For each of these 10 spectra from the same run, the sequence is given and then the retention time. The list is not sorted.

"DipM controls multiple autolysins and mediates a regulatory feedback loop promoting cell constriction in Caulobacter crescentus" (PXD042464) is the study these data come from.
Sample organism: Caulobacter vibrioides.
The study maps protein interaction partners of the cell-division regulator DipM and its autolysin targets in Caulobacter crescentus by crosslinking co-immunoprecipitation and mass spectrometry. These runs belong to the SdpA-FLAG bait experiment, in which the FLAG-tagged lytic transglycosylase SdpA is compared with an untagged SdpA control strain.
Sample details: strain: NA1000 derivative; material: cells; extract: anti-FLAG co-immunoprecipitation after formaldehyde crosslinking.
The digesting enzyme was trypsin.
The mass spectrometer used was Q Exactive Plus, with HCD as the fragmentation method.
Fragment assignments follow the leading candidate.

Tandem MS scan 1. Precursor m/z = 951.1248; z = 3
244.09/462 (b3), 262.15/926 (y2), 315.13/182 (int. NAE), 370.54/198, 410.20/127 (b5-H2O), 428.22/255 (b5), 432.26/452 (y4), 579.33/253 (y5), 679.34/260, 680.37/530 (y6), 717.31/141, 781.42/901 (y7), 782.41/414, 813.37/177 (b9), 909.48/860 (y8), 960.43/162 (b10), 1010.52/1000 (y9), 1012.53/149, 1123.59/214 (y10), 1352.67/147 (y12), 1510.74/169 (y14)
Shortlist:
#1 AGDLAANAEFFSFGTNDLTQTTFGISR: 99%
Eluted at 71.8 min

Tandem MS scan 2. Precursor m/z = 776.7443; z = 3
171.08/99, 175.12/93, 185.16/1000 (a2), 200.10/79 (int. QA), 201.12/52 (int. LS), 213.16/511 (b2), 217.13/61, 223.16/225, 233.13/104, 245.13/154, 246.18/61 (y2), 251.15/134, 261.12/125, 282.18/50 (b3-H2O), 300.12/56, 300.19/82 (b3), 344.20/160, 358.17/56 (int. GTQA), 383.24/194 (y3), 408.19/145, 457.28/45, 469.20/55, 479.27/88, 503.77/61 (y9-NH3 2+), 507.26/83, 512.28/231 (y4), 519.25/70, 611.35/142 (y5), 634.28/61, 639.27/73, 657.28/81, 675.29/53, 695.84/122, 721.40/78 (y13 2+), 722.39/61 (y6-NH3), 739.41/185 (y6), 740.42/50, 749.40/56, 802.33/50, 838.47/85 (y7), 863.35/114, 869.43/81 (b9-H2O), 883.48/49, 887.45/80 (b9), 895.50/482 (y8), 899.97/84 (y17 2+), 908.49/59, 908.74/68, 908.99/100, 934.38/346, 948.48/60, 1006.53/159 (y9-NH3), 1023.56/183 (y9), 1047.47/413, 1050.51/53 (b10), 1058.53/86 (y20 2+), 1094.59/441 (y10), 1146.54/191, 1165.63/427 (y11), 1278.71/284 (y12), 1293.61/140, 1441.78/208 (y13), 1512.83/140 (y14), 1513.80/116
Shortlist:
#1 VLSTEGTQAYLAAQGVQVEHVK: 99%
Apparently also in the isolation window: YPFVLANDDTQDR (2+, m/z 777.36): y1 175.12, b2 261.12, b3 408.19, b4 507.26, y4 519.25, y7 863.35, y8 934.38, y9 1047.47, y10 1146.54, y11 1293.61
Eluted at 38.8 min

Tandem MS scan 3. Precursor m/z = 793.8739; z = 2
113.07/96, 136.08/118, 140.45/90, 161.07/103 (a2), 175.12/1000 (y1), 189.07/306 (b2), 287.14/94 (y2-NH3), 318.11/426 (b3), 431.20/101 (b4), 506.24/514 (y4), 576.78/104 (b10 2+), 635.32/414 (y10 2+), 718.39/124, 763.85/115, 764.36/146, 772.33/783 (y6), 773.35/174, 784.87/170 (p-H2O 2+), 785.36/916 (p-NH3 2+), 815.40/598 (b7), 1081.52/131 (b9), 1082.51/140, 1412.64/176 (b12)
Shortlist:
#1 GMEIIRDHEAMER: 99%
Eluted at 20.6 min

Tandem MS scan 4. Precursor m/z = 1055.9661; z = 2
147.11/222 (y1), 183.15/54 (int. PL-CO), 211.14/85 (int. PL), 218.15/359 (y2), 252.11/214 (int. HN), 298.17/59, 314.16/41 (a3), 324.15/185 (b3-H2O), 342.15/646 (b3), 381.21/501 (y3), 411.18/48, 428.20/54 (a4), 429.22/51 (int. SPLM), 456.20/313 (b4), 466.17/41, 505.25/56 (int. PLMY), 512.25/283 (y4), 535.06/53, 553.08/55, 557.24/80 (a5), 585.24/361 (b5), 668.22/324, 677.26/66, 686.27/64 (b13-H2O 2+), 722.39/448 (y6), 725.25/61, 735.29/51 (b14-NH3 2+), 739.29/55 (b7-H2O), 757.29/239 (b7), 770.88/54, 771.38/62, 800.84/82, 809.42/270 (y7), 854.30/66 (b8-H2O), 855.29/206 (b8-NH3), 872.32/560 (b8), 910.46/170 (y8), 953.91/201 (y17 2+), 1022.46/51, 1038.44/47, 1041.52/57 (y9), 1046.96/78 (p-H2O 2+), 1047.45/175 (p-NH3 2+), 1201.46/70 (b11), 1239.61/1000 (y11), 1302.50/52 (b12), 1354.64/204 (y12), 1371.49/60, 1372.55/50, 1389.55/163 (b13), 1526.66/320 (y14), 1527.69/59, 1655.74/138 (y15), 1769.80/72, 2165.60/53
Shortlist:
#1 FGHNEGDDPTMTSPLMYAK: 99%
Eluted at 37.7 min

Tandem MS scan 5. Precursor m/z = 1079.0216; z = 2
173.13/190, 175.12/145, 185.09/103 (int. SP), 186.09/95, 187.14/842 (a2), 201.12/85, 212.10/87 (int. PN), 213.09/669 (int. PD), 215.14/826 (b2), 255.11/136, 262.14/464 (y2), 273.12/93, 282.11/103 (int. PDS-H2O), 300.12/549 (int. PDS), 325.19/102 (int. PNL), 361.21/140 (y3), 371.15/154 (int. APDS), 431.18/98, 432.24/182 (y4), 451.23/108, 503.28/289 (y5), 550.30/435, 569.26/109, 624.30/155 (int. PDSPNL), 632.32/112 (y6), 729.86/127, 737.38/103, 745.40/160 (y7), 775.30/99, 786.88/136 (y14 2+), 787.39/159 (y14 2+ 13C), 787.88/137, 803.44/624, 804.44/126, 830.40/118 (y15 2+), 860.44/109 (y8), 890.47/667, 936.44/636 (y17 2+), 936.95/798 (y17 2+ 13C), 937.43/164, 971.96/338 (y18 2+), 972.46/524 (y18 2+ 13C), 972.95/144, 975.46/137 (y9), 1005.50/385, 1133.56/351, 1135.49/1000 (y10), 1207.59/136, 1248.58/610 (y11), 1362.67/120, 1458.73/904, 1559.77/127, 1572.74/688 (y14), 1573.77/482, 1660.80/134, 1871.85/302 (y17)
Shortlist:
#1 TIAPDSPNLIC[Carbamidomethyl]DDLEAAVDK: 99%
Eluted at 58.0 min

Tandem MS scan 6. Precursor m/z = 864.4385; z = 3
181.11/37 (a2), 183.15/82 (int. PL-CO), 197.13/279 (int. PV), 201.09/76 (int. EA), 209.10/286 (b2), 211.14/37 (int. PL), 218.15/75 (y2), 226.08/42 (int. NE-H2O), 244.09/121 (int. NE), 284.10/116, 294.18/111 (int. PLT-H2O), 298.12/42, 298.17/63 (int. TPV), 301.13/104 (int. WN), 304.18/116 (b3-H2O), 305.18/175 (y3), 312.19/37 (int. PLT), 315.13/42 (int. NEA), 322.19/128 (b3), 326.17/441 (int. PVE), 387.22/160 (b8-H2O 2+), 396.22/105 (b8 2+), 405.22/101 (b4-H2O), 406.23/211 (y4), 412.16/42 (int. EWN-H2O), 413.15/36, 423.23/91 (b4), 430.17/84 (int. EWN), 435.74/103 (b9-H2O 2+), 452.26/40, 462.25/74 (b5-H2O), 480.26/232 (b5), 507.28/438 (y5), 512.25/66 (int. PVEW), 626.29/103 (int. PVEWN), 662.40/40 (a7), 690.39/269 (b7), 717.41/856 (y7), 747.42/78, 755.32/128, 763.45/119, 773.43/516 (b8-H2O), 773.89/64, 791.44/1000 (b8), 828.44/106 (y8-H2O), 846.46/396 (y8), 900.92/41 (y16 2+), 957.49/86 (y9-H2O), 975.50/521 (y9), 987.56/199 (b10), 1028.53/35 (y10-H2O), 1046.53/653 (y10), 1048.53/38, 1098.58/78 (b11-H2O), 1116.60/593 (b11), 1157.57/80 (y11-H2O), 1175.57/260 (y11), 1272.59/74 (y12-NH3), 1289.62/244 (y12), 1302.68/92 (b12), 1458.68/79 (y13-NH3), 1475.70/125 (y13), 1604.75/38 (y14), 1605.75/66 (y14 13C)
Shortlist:
#1 HALTGPLTPVEWNEAEEPITTSAK: 99%
Eluted at 48.4 min

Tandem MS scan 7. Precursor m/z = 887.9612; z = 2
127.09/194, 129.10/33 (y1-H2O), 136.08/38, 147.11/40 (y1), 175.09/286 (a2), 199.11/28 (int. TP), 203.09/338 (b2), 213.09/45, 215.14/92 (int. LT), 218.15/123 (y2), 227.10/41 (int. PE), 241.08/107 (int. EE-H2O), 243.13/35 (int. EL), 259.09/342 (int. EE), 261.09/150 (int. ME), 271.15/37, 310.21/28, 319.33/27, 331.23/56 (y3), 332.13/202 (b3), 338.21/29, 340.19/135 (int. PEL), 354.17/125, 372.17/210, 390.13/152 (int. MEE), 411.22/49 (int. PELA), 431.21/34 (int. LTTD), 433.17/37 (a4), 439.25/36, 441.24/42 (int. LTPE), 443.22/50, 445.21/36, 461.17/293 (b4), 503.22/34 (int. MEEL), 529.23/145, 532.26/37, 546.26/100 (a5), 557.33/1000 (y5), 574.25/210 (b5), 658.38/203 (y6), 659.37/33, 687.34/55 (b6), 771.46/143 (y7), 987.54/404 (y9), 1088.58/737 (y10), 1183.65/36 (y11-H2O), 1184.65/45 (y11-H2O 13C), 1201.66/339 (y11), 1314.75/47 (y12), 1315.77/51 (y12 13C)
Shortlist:
#1 AMEELLTTDLTPELAK: 99%
Eluted at 58.0 min

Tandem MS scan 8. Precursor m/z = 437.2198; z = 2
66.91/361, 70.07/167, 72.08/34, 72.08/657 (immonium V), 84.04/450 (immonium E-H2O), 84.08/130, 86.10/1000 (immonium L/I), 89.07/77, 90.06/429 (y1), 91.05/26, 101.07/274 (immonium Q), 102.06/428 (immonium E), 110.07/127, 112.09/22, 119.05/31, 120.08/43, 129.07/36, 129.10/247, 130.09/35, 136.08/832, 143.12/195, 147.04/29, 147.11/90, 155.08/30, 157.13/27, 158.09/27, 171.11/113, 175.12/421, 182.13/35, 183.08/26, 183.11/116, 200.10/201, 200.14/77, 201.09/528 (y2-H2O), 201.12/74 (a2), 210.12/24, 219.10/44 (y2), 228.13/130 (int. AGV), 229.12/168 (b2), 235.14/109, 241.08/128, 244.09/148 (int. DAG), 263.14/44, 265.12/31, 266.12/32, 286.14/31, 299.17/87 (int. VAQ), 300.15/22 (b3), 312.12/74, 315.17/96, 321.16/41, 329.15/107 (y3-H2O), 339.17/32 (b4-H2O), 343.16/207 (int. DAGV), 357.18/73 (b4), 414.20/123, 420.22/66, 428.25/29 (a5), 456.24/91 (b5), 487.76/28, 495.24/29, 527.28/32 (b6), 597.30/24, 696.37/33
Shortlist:
#1 IDAGVAQEA: 99%
Eluted at 19.8 min

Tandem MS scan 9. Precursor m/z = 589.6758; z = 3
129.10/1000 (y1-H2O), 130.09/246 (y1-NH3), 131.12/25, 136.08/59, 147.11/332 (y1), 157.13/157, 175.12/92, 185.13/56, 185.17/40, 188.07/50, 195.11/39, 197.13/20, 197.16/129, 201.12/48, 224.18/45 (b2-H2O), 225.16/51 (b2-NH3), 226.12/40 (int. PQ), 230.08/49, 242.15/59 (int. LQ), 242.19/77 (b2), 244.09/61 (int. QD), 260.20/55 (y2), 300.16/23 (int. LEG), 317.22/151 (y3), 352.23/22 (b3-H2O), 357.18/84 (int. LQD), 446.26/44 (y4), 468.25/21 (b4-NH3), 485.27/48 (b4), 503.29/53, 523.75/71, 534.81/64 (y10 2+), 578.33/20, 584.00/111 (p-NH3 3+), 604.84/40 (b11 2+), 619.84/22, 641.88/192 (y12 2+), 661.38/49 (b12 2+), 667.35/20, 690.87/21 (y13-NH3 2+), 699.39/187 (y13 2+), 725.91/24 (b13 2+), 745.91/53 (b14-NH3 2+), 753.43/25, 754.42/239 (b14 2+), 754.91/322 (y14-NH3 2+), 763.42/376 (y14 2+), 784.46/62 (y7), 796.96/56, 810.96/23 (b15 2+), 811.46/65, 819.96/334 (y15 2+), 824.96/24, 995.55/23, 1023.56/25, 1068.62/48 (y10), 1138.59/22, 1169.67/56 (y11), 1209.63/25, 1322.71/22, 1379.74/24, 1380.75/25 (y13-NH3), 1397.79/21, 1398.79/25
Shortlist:
#1 KLQDLTGARPQLEGLK: 99%
Eluted at 30.7 min

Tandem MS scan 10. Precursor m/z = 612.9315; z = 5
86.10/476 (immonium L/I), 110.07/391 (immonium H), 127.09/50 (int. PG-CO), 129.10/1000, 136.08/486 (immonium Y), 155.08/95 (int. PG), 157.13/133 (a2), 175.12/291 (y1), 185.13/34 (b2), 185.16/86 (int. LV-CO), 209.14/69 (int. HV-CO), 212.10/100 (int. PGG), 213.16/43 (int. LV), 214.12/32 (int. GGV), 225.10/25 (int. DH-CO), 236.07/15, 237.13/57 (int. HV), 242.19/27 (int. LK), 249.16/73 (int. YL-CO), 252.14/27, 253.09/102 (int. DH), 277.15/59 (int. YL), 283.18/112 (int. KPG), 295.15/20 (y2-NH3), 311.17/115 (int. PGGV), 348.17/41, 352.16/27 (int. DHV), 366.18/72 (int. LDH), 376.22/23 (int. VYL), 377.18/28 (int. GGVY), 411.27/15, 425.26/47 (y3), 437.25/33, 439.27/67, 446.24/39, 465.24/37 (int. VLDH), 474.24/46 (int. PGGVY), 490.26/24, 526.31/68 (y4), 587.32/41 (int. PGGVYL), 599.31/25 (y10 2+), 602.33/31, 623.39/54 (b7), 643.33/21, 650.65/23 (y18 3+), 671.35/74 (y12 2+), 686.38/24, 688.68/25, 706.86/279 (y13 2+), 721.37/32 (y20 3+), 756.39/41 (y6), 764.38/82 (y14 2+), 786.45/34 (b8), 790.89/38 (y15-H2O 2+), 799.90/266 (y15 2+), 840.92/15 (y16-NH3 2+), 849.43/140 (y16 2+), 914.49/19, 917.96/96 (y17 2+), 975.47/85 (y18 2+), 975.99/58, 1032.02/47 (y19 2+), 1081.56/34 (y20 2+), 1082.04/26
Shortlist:
#1 ALKPGGVYLVLDHVADAGSGLRDTETLHR: 99%
Eluted at 49.6 min